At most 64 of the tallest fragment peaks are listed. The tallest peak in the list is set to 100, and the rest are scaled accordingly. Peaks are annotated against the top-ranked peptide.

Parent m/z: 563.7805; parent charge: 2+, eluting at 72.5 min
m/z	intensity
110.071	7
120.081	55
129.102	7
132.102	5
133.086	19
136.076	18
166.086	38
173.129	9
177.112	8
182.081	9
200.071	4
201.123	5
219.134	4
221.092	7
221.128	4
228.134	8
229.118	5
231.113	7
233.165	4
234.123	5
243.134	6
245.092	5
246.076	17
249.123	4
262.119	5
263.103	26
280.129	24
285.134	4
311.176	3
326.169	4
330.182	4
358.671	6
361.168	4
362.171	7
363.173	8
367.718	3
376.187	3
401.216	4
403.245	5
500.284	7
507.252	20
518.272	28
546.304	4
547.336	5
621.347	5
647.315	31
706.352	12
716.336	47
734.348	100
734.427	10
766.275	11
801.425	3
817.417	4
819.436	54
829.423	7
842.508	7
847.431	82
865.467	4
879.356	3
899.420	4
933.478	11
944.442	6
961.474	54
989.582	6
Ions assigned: {"120.081": "imm F", "166.086": "y1", "173.129": "internal SL-CO", "201.123": "internal SL", "228.134": "internal LN", "262.119": "y2-H2O", "263.103": "y2-NH3", "280.129": "y2", "358.671": "b6-H2O++", "362.171": "internal VFD", "376.187": "y3-NH3", "403.245": "b3", "518.272": "b4", "647.315": "b5", "706.352": "a6", "716.336": "b6-H2O", "734.348": "b6", "819.436": "a7", "829.423": "b7-H2O", "847.431": "b7", "933.478": "a8", "944.442": "b8-NH3", "961.474": "b8"}
ID: RVFDESLNF 0.99
Mods: none
Elemental formula: C51H75N13O16
Share of listed intensity explained: 70%
Cleavages seen: 6 of 8
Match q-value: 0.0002

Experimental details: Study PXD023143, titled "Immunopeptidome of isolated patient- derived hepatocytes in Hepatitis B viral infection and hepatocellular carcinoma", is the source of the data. Sample: Homo sapiens. Sample details: extract: HLA-I bound peptides (immunoprecipitation). The workflow contained no protease digestion step. Mass spectrometer: Orbitrap Fusion Lumos. Fragmentation method: HCD.